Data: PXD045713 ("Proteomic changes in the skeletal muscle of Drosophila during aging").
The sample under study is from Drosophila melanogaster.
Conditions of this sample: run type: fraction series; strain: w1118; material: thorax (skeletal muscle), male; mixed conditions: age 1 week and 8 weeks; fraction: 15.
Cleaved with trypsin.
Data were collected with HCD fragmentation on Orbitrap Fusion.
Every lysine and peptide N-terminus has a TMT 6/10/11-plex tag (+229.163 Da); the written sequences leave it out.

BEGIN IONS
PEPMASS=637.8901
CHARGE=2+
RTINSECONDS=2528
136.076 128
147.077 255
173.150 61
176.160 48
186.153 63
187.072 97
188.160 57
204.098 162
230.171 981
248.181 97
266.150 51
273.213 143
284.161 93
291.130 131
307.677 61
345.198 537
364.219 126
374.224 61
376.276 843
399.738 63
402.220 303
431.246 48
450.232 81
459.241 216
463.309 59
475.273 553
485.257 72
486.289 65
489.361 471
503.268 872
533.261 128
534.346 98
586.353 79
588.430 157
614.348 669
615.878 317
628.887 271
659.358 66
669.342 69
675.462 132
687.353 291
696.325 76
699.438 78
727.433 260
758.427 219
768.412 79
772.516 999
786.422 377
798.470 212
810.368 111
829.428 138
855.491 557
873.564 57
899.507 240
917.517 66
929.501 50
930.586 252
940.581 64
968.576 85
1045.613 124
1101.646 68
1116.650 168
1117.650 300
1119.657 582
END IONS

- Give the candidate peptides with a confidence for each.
  DGTPSVIK, confident, 99%

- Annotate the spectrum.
  376.276,y1
489.361,y2
588.430,y3
675.462,y4
772.516,y5
873.564,y6
930.586,y7
345.198,b1
402.220,b2
503.268,b3
687.353,b5
786.422,b6
899.507,b7
485.257,b3-18
669.342,b5-18
768.412,b6-18
374.224,a2
475.273,a3
659.358,a5
758.427,a6
628.887,parent-18^2
266.150,int(PSV-18)
284.161,int(PSV)
230.171,intact tag

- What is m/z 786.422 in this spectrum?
  The peak at m/z 786.422 comes from b6, that is, the first 6 residues (DGTPSV), charge 1+.